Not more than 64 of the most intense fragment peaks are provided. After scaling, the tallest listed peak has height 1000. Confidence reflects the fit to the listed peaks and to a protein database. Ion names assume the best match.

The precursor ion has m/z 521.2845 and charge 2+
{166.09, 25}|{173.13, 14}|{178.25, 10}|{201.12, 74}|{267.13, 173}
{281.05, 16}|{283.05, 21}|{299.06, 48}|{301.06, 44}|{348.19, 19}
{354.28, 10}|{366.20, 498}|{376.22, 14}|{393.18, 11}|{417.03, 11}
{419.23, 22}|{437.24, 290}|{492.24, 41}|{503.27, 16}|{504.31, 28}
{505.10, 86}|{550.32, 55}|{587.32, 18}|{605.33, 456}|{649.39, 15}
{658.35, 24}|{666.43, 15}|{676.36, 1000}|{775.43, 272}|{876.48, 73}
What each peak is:
166.09	y1 +F
267.13	y2 +T
366.20	y3 +V
437.24	y4 +A
550.32	y5 +L
649.39	y6 +V
393.18	b3 +TYQ
492.24	b4 +V
605.33	b5 +L
676.36	b6 +A
775.43	b7 +V
876.48	b8 +T
348.19	y3-18
419.23	y4-18
587.32	b5-18
658.35	b6-18
173.13	int(VT-28)
201.12	int(VT)
Candidate: TYQVLAVTF
Assignment confidence: 0.99
Mods: none
Elemental formula: C50H76N10O14
Bonds covered: 6 of 8
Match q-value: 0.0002
Species: Homo sapiens
Neutral mass: 1040.554 Da
Order not fixed by the main ion series: T1-Q3

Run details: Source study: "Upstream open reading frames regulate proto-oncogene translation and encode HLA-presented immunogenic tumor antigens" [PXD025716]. Taxonomy: Homo sapiens. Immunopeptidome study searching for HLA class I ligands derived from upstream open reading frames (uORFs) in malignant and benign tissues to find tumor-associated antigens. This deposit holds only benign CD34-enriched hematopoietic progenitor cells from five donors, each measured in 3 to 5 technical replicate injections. Sample conditions: material: CD34-enriched hematopoietic progenitor cells from mobilized blood; clinical group: benign (no hematological malignancy); extract: HLA class I peptides (W6/32 immunoaffinity); method: nano-LC-MS/MS, Orbitrap Fusion Lumos, CID, positive. Protease: none. Fragmentation used: CID.